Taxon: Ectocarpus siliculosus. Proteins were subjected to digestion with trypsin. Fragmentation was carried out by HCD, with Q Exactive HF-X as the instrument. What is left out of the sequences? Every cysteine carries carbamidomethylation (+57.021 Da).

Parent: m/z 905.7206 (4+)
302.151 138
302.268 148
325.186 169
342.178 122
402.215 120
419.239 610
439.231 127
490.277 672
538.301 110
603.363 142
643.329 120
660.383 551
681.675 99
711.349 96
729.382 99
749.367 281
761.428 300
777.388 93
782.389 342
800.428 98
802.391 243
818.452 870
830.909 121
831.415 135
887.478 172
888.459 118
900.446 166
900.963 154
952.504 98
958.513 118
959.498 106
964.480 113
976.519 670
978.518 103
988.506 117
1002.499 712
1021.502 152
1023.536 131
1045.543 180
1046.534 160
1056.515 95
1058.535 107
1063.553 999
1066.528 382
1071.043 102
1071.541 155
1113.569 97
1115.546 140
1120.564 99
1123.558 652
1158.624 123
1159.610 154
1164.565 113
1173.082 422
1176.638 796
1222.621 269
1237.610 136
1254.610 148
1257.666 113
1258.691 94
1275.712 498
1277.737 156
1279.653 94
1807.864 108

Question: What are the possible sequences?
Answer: GFPIKENFTGYKYDFPVQNVVLSASGTGIAPFR
Posterior probability: 99%

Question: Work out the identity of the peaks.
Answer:
302.151 b(3)
325.186 internal-PVQ
342.178 internal-VQN
402.215 y(3)-NH3
419.239 y(3)
439.231 internal-PVQN
490.277 y(4)
538.301 internal-PVQNV
603.363 y(5)
660.383 y(6)
711.349 b(18)³⁺
749.367 b(19)³⁺
761.428 y(7)
782.389 b(20)³⁺
818.452 y(8)
830.909 b(14)²⁺
831.415 b(14)²⁺ M+1
887.478 y(9)-H2O
888.459 y(9)-NH3
958.513 y(10)-H2O
959.498 y(10)-NH3
976.519 y(10)
1002.499 b(17)²⁺
1045.543 y(11)-H2O
1046.534 y(11)-NH3
1063.553 y(11)
1066.528 b(18)²⁺
1123.558 b(19)²⁺
1158.624 y(12)-H2O
1159.610 y(12)-NH3
1164.565 b(20)-NH3²⁺
1173.082 b(20)²⁺
1176.638 y(12)
1222.621 b(21)²⁺
1254.610 b(11)
1258.691 y(13)-NH3
1275.712 y(13)
1807.864 b(15)

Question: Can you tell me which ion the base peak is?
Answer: The annotation at m/z 1063.553 is y(11), which stands for the last 11 residues (SASGTGIAPFR), charge 1+.